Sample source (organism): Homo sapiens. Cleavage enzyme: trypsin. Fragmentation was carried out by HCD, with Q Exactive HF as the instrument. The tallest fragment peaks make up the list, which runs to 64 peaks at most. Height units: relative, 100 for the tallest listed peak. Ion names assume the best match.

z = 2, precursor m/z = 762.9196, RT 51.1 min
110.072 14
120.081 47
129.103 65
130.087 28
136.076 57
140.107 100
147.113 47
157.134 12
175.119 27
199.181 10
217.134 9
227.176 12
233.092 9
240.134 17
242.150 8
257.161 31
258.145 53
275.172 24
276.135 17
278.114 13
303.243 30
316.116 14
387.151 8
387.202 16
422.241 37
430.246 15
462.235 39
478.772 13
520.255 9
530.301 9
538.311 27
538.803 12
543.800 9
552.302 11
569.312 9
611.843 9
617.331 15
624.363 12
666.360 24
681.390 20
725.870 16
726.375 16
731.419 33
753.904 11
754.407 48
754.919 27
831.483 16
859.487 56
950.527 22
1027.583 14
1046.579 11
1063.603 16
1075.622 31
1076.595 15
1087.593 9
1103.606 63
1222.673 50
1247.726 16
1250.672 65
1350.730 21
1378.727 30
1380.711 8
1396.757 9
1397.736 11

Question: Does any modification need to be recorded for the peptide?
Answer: Yes. Reportable: propionylation on K3.

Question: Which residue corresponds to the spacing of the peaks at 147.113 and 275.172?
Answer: Difference 128.059, in line with glutamine (Q) (residue mass 128.059).

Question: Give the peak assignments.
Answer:
y1 147.113
y2 275.172
y3 422.241
y4 569.312
y5 666.360
y7 950.527
y8 1063.603
y9 1247.726
y9++ 624.363
y10++ 681.390
b2 278.114
b3 462.235
b5 731.419
b6 859.487
b6++ 430.246
b7++ 478.772
b8 1103.606
b8++ 552.302
b9 1250.672
b10 1378.727
y1-H2O 129.103
y1-NH3 130.087
y2-H2O 257.161
y2-NH3 258.145
y8-NH3 1046.579
b8-NH3++ 543.800
b9-NH3++ 617.331
a6 831.483
a9 1222.673
a10 1350.730
precursor-H2O++ 753.904
precursor-NH3++ 754.407
internal FQ 276.135
internal QPFF 520.255
F immonium 120.081
Y immonium 136.076

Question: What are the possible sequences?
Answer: YNK[Propionyl]LRQPFFQK - good, 90%

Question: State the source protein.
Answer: Protein SET (SET, Q01105), residues 73 to 83; the same sequence is also encoded elsewhere (other genes: 1).